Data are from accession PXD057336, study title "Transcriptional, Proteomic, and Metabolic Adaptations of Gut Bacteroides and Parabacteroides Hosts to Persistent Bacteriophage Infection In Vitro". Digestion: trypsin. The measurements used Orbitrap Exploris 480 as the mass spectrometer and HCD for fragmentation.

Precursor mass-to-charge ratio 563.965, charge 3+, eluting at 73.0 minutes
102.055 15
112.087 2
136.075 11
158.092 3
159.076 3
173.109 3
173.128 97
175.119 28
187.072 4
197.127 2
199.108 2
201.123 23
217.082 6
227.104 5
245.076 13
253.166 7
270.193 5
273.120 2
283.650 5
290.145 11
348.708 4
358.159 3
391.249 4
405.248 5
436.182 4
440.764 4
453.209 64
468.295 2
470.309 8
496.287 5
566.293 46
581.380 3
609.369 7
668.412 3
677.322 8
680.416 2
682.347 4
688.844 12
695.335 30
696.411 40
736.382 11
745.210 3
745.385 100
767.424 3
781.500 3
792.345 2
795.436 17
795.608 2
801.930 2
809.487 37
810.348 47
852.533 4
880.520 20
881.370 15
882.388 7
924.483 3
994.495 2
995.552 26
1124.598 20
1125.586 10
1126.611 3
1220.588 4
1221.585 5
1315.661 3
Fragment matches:
y1 +R: 175.119
y2 +D: 290.145
y3 +Y: 453.209
y3²⁺: 227.104
y4 +L: 566.293
y4²⁺: 283.650
y5 +E: 695.335
y8 +LAD: 994.495
y10 +PE: 1220.588
y11²⁺ +R: 688.844
y12²⁺ +I: 745.385
y13²⁺ +L: 801.930
b2 +SL: 201.123
b4 +IR: 470.309
b6 +PE: 696.411
b6²⁺: 348.708
b7 +L: 809.487
b7²⁺: 405.248
b8 +A: 880.520
b8²⁺: 440.764
b9 +D: 995.552
b10 +E: 1124.598
y1-NH3: 158.092
y2-NH3: 273.120
y3-NH3: 436.182
y5-H2O: 677.322
y6-H2O: 792.345
y12-H2O²⁺: 736.382
a2: 173.128
a6: 668.412
a8: 852.533
AD-CO internal: 159.076
AD internal: 187.072
DE-CO internal: 217.082
DE internal: 245.076
IR internal: 270.193
DEL internal: 358.159
IRPE internal: 496.287
imm. E: 102.055
imm. R-NH3: 112.087
imm. Y: 136.075
y10 13C: 1221.585
Sequences that fit:
#1 SLIRPELADELYDR	high, 99%
Matched intensity: 82%
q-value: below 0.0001
Neutral mass: 1688.873 Da
Order not fixed by the main ion series: P5-E6